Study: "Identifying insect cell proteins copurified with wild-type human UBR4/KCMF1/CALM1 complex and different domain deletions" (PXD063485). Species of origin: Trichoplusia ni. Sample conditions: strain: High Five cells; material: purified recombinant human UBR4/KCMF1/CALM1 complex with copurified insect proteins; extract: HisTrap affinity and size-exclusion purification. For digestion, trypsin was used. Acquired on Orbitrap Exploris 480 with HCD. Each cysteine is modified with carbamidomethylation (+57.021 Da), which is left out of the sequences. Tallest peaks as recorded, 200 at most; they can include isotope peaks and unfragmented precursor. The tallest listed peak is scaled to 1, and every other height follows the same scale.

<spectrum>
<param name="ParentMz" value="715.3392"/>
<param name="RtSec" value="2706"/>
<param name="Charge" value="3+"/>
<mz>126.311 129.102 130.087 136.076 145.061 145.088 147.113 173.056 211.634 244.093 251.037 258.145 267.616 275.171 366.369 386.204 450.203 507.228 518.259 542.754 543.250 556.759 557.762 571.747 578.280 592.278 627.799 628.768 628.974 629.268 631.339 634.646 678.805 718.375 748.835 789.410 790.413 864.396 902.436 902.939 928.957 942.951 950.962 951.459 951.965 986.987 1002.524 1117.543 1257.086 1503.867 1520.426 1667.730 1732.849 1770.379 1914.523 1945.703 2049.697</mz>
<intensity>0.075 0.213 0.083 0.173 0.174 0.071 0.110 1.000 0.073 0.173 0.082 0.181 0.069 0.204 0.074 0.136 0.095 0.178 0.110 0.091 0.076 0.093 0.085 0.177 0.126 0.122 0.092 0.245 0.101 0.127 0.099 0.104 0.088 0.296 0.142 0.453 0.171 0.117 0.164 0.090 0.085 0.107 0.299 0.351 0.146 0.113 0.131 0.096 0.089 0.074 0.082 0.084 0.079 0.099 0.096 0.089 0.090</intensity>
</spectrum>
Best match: [+43.0058]-EAPTERHYDNVASINEQK
Probability: 90%
Could also be: nothing close
Elemental formula: C89H138N28O34
Calculated monoisotopic mass: 2142.9930 Da
Neutral mass: 2142.996 Da
Peak annotations: [(129.102, "y1-18"), (130.087, "y1-17"), (136.076, "imm(Y)"), (145.061, "a1"), (147.113, "y1"), (173.056, "b1"), (244.093, "b2"), (258.145, "y2-17"), (275.171, "y2"), (386.204, "y3-18"), (518.259, "y4"), (571.747, "b9^2"), (628.768, "b10^2"), (629.268, "b10^2 M+1"), (631.339, "y5"), (718.375, "y6"), (789.410, "y7"), (790.413, "y7 M+1"), (864.396, "b7"), (902.436, "y15^2"), (902.939, "y15^2 M+1"), (950.962, "y16^2"), (951.459, "y16^2 M+1"), (951.965, "y16^2 M+2"), (1002.524, "y9"), (1117.543, "y10")]